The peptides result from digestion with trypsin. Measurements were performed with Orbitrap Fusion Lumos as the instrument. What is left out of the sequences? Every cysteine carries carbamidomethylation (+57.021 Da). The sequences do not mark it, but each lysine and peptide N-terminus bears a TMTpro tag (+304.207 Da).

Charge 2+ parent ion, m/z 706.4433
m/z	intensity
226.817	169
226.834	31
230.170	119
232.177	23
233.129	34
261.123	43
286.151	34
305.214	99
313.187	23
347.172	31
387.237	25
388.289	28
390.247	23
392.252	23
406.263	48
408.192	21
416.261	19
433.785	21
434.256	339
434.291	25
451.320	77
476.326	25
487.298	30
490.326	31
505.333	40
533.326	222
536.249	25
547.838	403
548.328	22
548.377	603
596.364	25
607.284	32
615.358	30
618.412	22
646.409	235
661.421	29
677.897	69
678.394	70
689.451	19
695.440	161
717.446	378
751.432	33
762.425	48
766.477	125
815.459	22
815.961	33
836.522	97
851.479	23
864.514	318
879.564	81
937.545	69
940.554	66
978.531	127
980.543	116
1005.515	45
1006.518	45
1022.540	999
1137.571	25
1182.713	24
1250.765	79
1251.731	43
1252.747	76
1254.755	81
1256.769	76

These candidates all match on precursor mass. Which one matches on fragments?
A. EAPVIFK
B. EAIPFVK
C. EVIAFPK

C = EVIAFPK. Matched b and y ions stand at 2 for A, 2 for B and 10 for C.

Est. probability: 0.99
Explained peaks:
* 305.214 = whole tag
* 406.263 = a1
* 434.256 = b1
* 434.291 = y1-NH3
* 451.320 = y1
* 505.333 = a2
* 533.326 = b2
* 548.377 = y2
* 618.412 = a3
* 646.409 = b3
* 689.451 = a4
* 695.440 = y3
* 717.446 = b4
* 766.477 = y4
* 836.522 = a5
* 864.514 = b5
* 879.564 = y5
Likely interfering peptide: EKLDPYFQALQR (3+, m/z 706.07): y3 416.261, y4 487.298, y5 615.358, y6 762.425, y8 1022.540, y9 1137.571